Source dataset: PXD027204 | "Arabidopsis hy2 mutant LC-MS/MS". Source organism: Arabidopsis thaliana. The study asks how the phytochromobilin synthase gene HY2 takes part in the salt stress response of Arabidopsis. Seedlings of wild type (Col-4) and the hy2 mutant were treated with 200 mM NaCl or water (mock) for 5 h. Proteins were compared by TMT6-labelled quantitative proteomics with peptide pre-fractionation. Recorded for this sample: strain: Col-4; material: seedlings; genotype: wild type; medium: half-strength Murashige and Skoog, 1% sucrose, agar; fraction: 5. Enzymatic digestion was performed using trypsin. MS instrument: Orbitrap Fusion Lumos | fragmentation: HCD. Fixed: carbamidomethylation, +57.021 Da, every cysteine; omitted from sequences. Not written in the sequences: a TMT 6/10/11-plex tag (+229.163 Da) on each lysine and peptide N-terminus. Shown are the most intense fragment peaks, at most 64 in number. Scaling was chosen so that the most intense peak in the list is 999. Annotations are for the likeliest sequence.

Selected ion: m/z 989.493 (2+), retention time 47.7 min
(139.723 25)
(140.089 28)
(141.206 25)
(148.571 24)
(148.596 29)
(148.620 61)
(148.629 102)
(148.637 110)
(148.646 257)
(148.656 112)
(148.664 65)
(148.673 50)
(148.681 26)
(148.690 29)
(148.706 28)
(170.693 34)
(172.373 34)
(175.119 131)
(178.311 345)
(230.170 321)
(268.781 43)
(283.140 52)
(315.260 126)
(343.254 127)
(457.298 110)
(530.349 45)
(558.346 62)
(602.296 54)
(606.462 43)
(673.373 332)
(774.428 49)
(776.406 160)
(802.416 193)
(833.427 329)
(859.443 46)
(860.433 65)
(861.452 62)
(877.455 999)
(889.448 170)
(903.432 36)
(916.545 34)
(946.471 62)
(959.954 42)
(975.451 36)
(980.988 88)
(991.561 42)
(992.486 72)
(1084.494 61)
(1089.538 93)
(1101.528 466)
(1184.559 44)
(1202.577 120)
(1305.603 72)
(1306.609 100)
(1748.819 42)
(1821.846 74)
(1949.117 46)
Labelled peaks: 877.455 (y_8), 1101.528 (b_8), 673.373 (b_4), 230.170 (intact tag), 802.416 (b_5), 889.448 (b_6), 776.406 (y_7), 175.119 (y_1), 343.254 (b_1), 315.260 (a_1), 1202.577 (b_9), 457.298 (b_2), 1306.609 (y_12+i), 1089.538 (y_10), 1305.603 (y_12), 992.486 (y_9), 860.433 (y_8-NH3), 558.346 (b_3), 861.452 (a_6), 1084.494 (b_8-NH3), 602.296 (internal PGQYGV), 283.140 (internal PGQ), 859.443 (y_8-H2O), 530.349 (a_3), 1184.559 (b_9-H2O), 975.451 (y_9-NH3)
Shortlist:
  LNTDESPN[+0.9840]TPGQYGVR	0.99
Chemical formula: C81[13C]4H133N22[15N]O31 | Theoretical neutral mass: 1976.9642 Da | Explained intensity: 64% | Backbone bonds with an ion: 10 of 15 | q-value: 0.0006 | Measured neutral mass: 1976.971 Da | Order not shown by the fragments: P10-V15